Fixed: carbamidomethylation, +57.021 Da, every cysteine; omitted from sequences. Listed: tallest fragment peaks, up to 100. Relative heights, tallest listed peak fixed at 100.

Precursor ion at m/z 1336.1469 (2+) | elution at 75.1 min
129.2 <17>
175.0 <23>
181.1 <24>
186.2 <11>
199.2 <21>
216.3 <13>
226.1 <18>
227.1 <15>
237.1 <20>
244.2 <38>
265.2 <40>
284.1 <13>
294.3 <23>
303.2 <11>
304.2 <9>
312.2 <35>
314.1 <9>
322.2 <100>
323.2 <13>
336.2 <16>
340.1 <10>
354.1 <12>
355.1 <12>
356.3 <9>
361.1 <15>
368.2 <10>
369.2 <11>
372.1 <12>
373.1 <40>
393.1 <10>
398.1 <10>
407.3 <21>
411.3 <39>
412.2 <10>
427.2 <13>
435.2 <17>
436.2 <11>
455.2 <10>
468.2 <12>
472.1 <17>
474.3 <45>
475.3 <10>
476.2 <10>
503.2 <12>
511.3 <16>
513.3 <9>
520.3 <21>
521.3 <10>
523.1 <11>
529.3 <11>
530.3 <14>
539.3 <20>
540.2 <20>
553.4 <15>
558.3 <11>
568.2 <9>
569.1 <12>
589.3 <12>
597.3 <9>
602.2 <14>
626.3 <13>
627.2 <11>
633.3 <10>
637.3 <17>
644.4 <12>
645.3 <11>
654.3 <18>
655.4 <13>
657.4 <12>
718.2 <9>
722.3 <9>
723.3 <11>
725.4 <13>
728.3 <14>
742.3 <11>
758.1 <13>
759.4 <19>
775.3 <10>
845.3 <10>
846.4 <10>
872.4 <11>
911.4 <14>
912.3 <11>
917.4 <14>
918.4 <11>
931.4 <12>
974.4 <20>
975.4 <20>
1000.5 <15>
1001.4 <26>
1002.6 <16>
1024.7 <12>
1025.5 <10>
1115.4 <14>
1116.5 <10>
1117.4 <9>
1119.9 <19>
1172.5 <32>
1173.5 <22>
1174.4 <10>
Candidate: KPQNAWWLTNM[+15.9949]IPETAGQDIGER
Posterior probability: 90%
Also possible: none
Molecular formula: C117H179N33O37S
Matched intensity: 17%
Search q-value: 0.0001
Protein match: Putative virion structural protein 24 (SPN3US_0255, G5DEZ8)
Location: 186-208
Neutral mass: 2670.279 Da
Marked peaks: y4+ 474.3, y11+ 1172.5, y1+ 175.0, y11+ iso1 1173.5, b5+ 539.3, b2+ 226.1, b3-H2O+ 336.2, y3+ 361.1, b7+ 911.4, b6+ 725.4, b3+ 354.1, y5+ 589.3, b4+ 468.2, y8+ 845.3, y4+ iso1 475.3

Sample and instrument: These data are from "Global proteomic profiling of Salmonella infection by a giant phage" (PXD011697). organism=Salmonella phage SPN3US. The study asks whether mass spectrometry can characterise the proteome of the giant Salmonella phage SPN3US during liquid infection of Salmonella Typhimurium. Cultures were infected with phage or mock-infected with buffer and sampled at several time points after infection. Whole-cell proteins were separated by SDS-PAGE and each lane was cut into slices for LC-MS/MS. The sample: material: cells; medium: M9CA medium with glucose. Proteins were digested with trypsin. The instrument was Orbitrap Fusion Lumos. Fragment masses are of low resolution, good to about 0.5 m/z.